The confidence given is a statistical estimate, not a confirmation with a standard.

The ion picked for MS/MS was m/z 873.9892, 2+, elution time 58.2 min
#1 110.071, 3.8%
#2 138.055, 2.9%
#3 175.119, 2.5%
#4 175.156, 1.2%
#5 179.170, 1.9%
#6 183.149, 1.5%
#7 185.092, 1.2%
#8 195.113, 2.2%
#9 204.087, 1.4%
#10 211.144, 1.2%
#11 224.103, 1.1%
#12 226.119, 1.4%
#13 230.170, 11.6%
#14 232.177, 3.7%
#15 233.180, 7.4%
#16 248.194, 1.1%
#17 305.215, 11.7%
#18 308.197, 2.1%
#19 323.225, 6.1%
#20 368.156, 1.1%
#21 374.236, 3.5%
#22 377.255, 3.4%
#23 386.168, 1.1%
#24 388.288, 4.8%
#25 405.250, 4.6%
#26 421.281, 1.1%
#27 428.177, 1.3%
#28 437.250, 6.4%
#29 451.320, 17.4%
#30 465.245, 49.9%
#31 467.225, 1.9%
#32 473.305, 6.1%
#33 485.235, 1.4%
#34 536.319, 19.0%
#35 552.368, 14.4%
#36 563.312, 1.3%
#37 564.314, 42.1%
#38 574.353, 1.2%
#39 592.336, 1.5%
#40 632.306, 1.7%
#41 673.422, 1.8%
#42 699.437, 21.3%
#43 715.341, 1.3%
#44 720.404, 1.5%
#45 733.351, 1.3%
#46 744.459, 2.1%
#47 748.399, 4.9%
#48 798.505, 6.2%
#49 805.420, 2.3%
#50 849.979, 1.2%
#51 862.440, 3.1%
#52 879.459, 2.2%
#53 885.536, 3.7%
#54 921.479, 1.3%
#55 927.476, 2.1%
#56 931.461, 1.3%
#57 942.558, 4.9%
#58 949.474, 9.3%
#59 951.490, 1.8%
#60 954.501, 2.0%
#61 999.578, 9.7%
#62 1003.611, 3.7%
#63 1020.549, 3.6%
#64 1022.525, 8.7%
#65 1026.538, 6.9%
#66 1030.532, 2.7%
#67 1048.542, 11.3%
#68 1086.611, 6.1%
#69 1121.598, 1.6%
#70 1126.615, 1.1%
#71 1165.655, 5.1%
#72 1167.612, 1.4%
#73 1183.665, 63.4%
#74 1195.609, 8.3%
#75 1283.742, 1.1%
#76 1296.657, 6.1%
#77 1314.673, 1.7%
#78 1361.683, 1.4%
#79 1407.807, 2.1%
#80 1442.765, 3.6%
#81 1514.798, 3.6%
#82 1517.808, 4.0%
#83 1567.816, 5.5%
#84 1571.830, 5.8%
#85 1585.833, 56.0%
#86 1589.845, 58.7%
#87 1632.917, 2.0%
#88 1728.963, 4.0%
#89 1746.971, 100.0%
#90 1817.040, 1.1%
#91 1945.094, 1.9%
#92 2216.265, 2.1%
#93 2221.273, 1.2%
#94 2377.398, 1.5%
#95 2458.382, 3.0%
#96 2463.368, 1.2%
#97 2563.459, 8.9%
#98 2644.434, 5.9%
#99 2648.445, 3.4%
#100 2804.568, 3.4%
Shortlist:
- [+304.2071]-C[+57.0215]VPSGGSVFTK[+304.2071] (high)
Mods: a TMTpro tag on the N-terminus, carbamidomethylation on C1 and a TMTpro tag on K11; Calculated monoisotopic mass: 1745.9631 Da; Precursor mass error: +0.4 ppm; Cleavages seen: 10 of 10; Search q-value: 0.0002; From protein: Cilia- and flagella-associated protein 298 (Cfap298, Q5U3Z0); Location: 83-93; Neutral mass: 1745.964 Da
Peak identities: {"internal PS": 185.092, "whole tag": 305.215, "internal PSGGS": 386.168, "a1": 437.250, "y1": 451.320, "b1": 465.245, "internal PSGGSV": 485.235, "a2": 536.319, "y2": 552.368, "b2": 564.314, "y9++": 592.336, "y3": 699.437, "a4": 720.404, "b4": 748.399, "y4": 798.505, "b5": 805.420, "b6": 862.440, "y5": 885.536, "a7": 921.479, "b7-H2O": 931.461, "y6": 942.558, "b7": 949.474, "y7": 999.578, "a8": 1020.549, "b8-H2O": 1030.532, "b8": 1048.542, "y8": 1086.611, "y9-H2O": 1165.655, "a9": 1167.612, "y9": 1183.665, "b9": 1195.609, "b10": 1296.657, "parent": 1746.971}

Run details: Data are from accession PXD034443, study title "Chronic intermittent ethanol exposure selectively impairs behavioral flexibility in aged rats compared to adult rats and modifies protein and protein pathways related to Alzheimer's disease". Sample source (organism): Rattus norvegicus. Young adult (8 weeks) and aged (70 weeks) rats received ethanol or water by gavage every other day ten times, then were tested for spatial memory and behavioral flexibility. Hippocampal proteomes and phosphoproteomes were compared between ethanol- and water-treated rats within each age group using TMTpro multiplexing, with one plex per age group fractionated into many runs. Experimental condition: material: hippocampus; time: aged (70 weeks old at start); tmt mix: ethanol gavage and water gavage rats; fraction: 12. Protein digestion was performed with trypsin. Measured on Q Exactive HF.